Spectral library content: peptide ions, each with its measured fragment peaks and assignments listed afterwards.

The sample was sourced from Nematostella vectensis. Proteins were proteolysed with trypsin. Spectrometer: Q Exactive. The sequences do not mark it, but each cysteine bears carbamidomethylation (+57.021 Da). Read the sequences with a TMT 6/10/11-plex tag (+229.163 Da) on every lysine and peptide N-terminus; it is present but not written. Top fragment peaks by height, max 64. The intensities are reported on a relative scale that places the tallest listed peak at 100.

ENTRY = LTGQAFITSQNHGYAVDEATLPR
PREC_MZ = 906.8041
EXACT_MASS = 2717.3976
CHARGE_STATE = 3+
Product m/z, Abundance, assignment
101.071, 7, imm Q
110.071, 52, imm H
112.087, 4, imm R-NH3
120.081, 30, imm F
136.075, 6, imm Y
138.055, 8, 
140.047, 32, 
164.046, 4, 
168.065, 8, 
175.118, 14, y1
176.159, 8, 
182.057, 4, 
195.087, 7, internal-HG
204.086, 4, 
230.169, 42, tag ion
248.180, 9, 
252.108, 5, internal-NH
255.144, 15, y2-NH3
272.170, 14, y2
284.088, 4, 
287.191, 5, 
307.104, 10, 
315.258, 7, a1
325.114, 6, 
343.253, 13, b1
355.193, 8, 
369.209, 6, 
376.274, 10, 
385.255, 5, y3
400.275, 10, 
424.247, 4, 
444.299, 6, b2
473.326, 6, a3
480.787, 4, 
531.311, 7, 
557.339, 12, y5
629.379, 12, b4
686.381, 23, y6
700.416, 38, b5
801.407, 11, y7
819.488, 4, a6
847.484, 39, b6
849.470, 30, 
960.568, 21, b7
971.512, 17, y9
1017.009, 4, b17 2+
1061.617, 7, b8
1134.576, 15, y10
1191.595, 44, y11
1276.700, 4, b10
1298.662, 6, 
1328.654, 22, y12
1390.748, 11, b11
1442.695, 8, y13
1499.812, 5, a12
1527.807, 6, b12
1584.829, 10, b13
1698.934, 100, 
1719.896, 7, a14
1747.900, 5, b14
1758.815, 4, 
1818.931, 5, b15
2699.412, 11, 
2701.377, 6, 
Assignment confidence: very high

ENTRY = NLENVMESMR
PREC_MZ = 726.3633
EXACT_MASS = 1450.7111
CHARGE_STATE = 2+
Product m/z, Abundance, assignment
102.055, 7, imm E
104.053, 20, imm M
110.071, 16, 
112.087, 9, imm R-NH3
115.086, 6, 
116.071, 7, 
120.081, 8, 
136.075, 14, 
158.092, 16, y1-NH3
175.118, 100, y1
176.159, 16, 
188.159, 14, 
191.084, 7, 
219.079, 6, 
230.169, 88, tag ion
289.132, 10, y2-NH3
315.258, 11, 
316.218, 7, a1
343.253, 15, 
344.212, 27, b1
376.163, 6, y3-NH3
376.275, 7, 
393.190, 24, y3
402.217, 19, 
422.275, 8, 
429.300, 7, a2
457.296, 11, b2
465.281, 18, 
482.306, 12, 
530.312, 8, 
558.306, 17, 
572.323, 12, 
586.338, 17, b3
628.383, 11, 
671.390, 21, 
685.407, 10, 
700.380, 32, b4
717.351, 7, parent-H2O 2+
717.846, 16, parent-NH3 2+
771.454, 7, a5
781.492, 6, 
784.474, 21, 
799.448, 35, b5
823.427, 17, 
848.467, 9, 
866.383, 16, y7
883.540, 12, 
894.572, 8, 
930.488, 13, b6
952.567, 6, 
970.574, 12, 
995.416, 11, y8
1050.663, 21, 
1059.531, 13, b7
1108.501, 13, y9
1109.565, 6, 
1146.559, 8, b8
1222.543, 10, 
1276.554, 11, 
1293.578, 12, 
1293.727, 16, 
1294.575, 73, 
1294.727, 42, 
1295.710, 6, 
Assignment confidence: very high

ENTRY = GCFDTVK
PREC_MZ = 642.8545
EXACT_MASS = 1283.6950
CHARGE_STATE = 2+
Product m/z, Abundance, assignment
100.102, 3, 
101.100, 2, 
110.071, 4, 
120.081, 2, imm F
133.042, 2, imm C(cam)
136.075, 2, 
158.135, 7, 
175.118, 3, 
175.155, 2, 
176.159, 18, 
188.159, 17, 
229.166, 2, 
230.169, 100, tag ion
248.180, 4, 
259.195, 6, a1
287.190, 18, b1
345.196, 3, 
356.211, 2, 
367.228, 3, 
376.274, 67, y1
419.226, 14, a2
447.221, 21, b2
475.342, 17, y2
532.363, 3, 
564.289, 2, 
566.293, 11, a3
576.389, 65, y3
588.962, 14, 
594.288, 10, b3
594.353, 2, 
597.348, 6, 
611.315, 3, 
612.297, 3, 
637.330, 4, 
673.404, 2, y4-H2O
691.416, 15, y4
694.371, 2, 
704.309, 3, 
709.315, 89, b4
766.328, 4, 
777.419, 2, 
782.366, 5, a5
785.338, 2, 
792.350, 3, b5-H2O
810.362, 31, b5
838.483, 12, y5
865.403, 3, 
881.435, 12, a6
884.904, 5, 
891.419, 5, b6-H2O
898.405, 3, 
909.429, 24, b6
927.440, 10, 
968.445, 2, 
970.442, 4, 
998.513, 8, y6
1055.535, 20, 
1082.547, 2, 
1097.548, 3, 
1108.562, 4, 
1109.551, 17, 
1126.572, 71, 
1240.670, 11, 
1266.687, 10, 
Assignment confidence: very high